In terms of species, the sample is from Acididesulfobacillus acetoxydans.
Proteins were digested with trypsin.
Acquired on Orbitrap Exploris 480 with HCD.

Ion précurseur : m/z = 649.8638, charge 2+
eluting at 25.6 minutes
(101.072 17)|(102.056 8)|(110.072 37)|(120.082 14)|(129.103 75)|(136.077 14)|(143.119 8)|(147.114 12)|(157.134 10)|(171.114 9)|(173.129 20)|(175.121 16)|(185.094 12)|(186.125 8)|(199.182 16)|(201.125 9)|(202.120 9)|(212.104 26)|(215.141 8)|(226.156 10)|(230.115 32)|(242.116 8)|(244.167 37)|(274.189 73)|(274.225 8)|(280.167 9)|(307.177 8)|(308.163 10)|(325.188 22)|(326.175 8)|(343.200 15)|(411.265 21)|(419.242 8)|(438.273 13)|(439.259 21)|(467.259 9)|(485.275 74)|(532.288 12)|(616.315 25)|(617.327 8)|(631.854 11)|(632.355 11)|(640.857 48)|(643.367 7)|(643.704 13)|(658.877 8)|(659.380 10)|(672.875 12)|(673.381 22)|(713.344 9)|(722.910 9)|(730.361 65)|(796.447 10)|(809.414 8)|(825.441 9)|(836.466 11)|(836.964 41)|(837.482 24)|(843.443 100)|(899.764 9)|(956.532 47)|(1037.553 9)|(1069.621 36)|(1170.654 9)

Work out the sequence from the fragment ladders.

Precursor (2+) at m/z 649.8638: neutral mass 1297.713 Da.

Beginning at water plus a proton (19.018), read the y ions from the C-terminus:
y1 147.114: +128.096 = K
y2 244.167: +97.053 = P
y? 485.275: +241.108 = a gap of unknown composition
y? 616.315: +131.040 = M
y? 730.361: +114.046 = N
y? 843.443: +113.082 = L/I
y? 956.532: +113.089 = L/I
y? 1069.621: +113.089 = L/I
y? 1170.654: +101.033 = T
Subtracting the last y ion from MH+: 128.07 = Q

From a start of one proton (1.007), the b ions read from the N-terminal end:
b2 230.115: +229.108 = possibly Q + T
b3 343.200: +113.085 = L/I

Putting the steps together: QTLLLNM{241.108}PK. This is not a full sequence. L is written for L/I.

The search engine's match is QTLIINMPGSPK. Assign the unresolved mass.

The gap of 241.108 is PGS, calculated 241.106.
Whole peptide: calculated 1297.706 Da, measured 1297.713.

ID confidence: confident, 99%
Annotation: y1 at 147.114, y2 at 244.167, y5 at 485.275, y6 at 616.315, y7 at 730.361, y8 at 843.443, y9 at 956.532, y10 at 1069.621, y11 at 1170.654, b2 at 230.115, b3 at 343.200, y1-18 at 129.103, y2-18 at 226.156, y5-18 at 467.259, y8-18 at 825.441, b2-18 at 212.104, b3-18 at 325.188, b3-17 at 326.175, b4-18 at 438.273, b4-17 at 439.259, b7-18 at 796.447, b10-18 at 1037.553, a1 at 101.072, a2 at 202.120, p-18^2 at 640.857, internal SP at 185.094, internal TL at 215.141, internal PGS at 242.116